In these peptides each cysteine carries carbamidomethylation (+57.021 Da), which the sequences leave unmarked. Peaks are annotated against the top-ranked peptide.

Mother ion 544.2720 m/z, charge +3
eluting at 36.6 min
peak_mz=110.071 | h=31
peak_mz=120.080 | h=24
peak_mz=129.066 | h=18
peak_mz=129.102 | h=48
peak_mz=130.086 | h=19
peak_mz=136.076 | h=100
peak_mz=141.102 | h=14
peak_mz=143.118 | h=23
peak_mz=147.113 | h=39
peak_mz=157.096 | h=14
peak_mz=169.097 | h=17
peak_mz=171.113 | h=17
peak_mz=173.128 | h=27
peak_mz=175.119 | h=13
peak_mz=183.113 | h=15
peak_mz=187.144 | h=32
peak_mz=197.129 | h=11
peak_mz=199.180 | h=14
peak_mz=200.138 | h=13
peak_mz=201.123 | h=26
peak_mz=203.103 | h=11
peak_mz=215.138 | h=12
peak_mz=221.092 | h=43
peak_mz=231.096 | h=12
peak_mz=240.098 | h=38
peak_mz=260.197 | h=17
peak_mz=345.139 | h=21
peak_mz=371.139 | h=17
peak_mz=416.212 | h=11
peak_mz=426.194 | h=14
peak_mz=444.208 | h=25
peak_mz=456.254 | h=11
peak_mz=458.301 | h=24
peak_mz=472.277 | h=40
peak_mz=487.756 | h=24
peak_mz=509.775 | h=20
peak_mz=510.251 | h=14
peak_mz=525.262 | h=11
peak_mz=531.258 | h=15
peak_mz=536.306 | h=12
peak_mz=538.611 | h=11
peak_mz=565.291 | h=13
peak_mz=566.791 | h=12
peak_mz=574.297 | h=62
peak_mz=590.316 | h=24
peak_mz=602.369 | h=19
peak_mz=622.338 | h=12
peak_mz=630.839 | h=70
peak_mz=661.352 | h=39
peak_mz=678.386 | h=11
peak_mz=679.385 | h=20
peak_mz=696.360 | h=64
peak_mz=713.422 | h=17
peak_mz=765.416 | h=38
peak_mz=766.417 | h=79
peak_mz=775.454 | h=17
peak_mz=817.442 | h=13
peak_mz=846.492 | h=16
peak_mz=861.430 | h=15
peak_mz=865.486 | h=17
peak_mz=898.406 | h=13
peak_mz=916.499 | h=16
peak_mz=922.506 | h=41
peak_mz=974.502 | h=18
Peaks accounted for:
129.102  y1-H2O
130.086  y1-NH3
147.113  y1
240.098  b2
371.139  b3
456.254  internal-AVRE
509.775  y8++
565.291  y9-H2O++
574.297  y9++
630.839  y10++
696.360  y11++
898.406  b7
Likeliest peptide: (-17.03)-QQMLEREMAVREK [confident]
Modifications: cyclisation to pyroglutamate on the N-terminus; Elemental formula: C67H115N21O22S2; Calculated mass: 1629.7967 Da; Precursor mass error: -1.5 ppm; Backbone bonds with an ion: 6 of 12; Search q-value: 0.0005; From protein: Spectrin beta chain (Sptbn2, Q68FG2); Observed mass: 1629.794 Da

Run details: The study's record names Homo sapiens and Mus musculus. The proteins underwent trypsin digestion. For these spectra the fragmentation method was HCD.